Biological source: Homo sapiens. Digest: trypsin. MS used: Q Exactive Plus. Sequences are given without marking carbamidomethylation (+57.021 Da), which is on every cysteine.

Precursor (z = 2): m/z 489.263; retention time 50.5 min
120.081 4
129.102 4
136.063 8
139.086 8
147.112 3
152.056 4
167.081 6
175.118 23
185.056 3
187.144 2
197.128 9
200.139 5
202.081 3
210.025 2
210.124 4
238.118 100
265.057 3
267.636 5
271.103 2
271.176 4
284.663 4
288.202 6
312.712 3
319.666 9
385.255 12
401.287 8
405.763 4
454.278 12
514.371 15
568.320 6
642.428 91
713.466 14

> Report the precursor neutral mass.
(m/z − 1.00728) × 2 = 976.511 Da.

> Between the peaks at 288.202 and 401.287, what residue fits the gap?
The distance between the peaks is 113.085, which fits the residue mass of leucine or isoleucine (L/I), 113.084.

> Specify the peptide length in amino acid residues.
8 residues in total.

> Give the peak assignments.
167.081: b2-98
175.118: y1
238.118: b3-98
265.057: b2
271.176: y2-17
288.202: y2
401.287: y3
405.763: y7^2
514.371: y4
642.428: y5
713.466: y6

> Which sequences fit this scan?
{"S[Phospho]PAQILLR": "highly likely", "S[Phospho]PAQILIR": "less likely"}
These differ only by I and L, which have the same mass.

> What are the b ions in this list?
b2.

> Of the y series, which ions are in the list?
y1, y2, y3, y4, y5, y6 and y7.

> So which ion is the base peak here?
m/z 238.118, ion b3-98, the first 3 residues (SPA), charge 1+ after loss of phosphoric acid.

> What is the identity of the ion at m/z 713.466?
The ion y6 accounts for m/z 713.466: the last 6 residues (AQILLR), charge 1+.